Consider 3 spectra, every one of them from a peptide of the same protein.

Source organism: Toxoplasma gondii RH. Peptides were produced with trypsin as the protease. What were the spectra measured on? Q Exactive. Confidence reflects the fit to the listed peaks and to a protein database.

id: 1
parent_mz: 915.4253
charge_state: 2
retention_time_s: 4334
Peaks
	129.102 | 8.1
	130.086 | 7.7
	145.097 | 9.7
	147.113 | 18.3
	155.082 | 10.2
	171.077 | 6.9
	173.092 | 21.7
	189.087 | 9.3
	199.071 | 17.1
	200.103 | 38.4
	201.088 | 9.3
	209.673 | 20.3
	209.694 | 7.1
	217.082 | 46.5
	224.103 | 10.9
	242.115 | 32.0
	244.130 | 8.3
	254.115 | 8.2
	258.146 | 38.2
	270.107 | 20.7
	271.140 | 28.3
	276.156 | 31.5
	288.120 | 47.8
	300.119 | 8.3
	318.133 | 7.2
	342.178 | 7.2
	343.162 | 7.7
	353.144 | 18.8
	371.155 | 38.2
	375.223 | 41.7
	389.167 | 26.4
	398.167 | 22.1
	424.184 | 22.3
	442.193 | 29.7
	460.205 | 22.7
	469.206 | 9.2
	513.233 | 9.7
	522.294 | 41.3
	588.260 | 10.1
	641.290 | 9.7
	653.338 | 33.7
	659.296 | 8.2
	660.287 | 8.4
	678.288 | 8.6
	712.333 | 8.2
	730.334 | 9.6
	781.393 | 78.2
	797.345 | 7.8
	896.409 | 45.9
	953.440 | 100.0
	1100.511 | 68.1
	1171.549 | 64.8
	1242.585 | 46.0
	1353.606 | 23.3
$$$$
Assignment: ATSEAQAAFGN(+0.98)GAMFVEK - very strong
Labelled peaks:
129.10 → y1-H2O
130.09 → y1-NH3
145.10 → a2
147.11 → y1
155.08 → b2-H2O
171.08 → TS-H2O internal
173.09 → b2
189.09 → TS internal
199.07 → SE-H2O internal
200.10 → AQ internal
201.09 → EA internal
217.08 → SE internal
242.12 → b3-H2O
258.15 → y2-H2O
270.11 → SEA-H2O internal
271.14 → AQA internal
276.16 → y2
288.12 → SEA internal
342.18 → AQAA internal
371.16 → b4-H2O
375.22 → y3
389.17 → b4
442.19 → b5-H2O
460.21 → b5
522.29 → y4
588.26 → b6
641.29 → b7-H2O
653.34 → y5
659.30 → b7
712.33 → b8-H2O
730.33 → b8
781.39 → y7
896.41 → y8
953.44 → y9
1100.51 → y10
1171.55 → y11
1242.59 → y12
1353.61 → y13-NH3

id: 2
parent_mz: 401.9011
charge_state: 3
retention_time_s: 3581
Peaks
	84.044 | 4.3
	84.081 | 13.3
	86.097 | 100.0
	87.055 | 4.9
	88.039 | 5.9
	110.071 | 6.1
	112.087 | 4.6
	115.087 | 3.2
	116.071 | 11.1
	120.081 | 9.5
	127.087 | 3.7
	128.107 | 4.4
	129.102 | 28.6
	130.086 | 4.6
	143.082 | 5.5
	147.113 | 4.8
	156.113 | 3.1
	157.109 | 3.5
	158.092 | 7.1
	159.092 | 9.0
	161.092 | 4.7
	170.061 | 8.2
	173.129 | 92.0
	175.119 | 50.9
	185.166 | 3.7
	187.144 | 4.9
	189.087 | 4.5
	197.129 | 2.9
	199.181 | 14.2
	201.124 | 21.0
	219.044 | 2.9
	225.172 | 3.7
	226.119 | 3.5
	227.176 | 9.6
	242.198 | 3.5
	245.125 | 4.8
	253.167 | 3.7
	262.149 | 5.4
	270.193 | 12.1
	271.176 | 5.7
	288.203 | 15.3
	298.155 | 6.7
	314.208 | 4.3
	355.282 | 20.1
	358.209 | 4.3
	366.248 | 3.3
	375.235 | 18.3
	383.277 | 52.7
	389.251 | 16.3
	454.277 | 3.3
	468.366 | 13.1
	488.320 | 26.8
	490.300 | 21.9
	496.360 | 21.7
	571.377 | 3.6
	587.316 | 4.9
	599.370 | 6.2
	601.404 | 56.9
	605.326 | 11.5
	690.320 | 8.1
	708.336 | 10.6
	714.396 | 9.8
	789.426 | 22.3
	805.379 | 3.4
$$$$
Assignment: RLLLCDTTLR - very strong
Labelled peaks:
86.10 → immonium L/I
88.04 → immonium D
112.09 → immonium R-NH3
127.09 → b2-NH3++
157.11 → y1-H2O
158.09 → y1-NH3
175.12 → y1
199.18 → LL-CO internal
219.04 → CD internal
227.18 → LL internal
242.20 → a2
253.17 → b2-NH3
270.19 → b2
271.18 → y2-NH3
288.20 → y2
355.28 → a3
366.25 → b3-NH3
383.28 → b3
389.25 → y3
468.37 → a4
490.30 → y4
496.36 → b4
571.38 → a5
587.32 → y5-H2O
599.37 → b5
605.33 → y5
690.32 → y6-H2O
708.34 → y6
714.40 → b6

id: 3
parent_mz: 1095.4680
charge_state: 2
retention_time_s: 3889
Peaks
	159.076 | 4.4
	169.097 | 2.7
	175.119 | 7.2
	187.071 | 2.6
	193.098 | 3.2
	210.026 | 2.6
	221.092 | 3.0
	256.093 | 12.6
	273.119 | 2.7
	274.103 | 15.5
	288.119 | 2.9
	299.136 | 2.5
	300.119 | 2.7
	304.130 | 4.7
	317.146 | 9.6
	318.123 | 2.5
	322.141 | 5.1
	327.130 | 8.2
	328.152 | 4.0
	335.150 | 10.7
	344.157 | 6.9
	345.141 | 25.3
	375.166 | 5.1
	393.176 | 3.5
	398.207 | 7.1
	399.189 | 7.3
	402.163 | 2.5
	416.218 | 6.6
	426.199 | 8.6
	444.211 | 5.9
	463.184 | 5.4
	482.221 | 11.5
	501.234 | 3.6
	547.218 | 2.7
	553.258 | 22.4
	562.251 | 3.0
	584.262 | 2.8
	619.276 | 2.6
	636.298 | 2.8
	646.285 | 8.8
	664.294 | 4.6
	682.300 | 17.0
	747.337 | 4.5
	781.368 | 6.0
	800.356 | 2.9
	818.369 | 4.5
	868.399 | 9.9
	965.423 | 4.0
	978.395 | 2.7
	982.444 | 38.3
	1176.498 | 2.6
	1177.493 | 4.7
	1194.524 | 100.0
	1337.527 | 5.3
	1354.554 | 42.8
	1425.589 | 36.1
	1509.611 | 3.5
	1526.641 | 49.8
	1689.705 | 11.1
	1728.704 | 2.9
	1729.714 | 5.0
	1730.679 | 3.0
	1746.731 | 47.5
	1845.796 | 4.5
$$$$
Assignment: GTN(+0.98)AVGYTAC(+57.02)PDNSVEAFC(+57.02)R - very strong
Labelled peaks:
159.08 → b2
175.12 → y1
187.07 → N(+0.98)A internal
193.10 → GY-CO internal
221.09 → GY internal
256.09 → b3-H2O
274.10 → b3
288.12 → TN(+0.98)A internal
304.13 → GYT-H2O internal
317.15 → a4
318.12 → y2-NH3
322.14 → GYT internal
327.13 → b4-H2O
335.15 → y2
345.14 → b4
393.18 → GYTA internal
416.22 → a5
426.20 → b5-H2O
444.21 → b5
482.22 → y3
501.23 → b6
553.26 → y4
636.30 → a7
646.29 → b7-H2O
664.29 → b7
682.30 → y5
747.34 → b8-H2O
781.37 → y6
818.37 → b9-H2O
868.40 → y7
965.42 → y8-NH3
978.40 → b10-H2O
982.44 → y8
1177.49 → y10-NH3
1194.52 → y10
1337.53 → y11-NH3
1354.55 → y11
1425.59 → y12
1509.61 → y13-NH3
1526.64 → y13
1689.71 → y14
1728.70 → y15-H2O
1729.71 → y15-NH3
1746.73 → y15
1845.80 → y16

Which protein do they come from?
pyruvate carboxylase (BN1205_032410, V4YQK1).

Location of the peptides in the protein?
ATSEAQAAFGNGAMFVEK (393-410), RLLLCDTTLR (776-785), GTNAVGYTACPDNSVEAFCR (859-878).

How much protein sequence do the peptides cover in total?
The sequence coverage is 48 of 1391 residues, equal to 3%.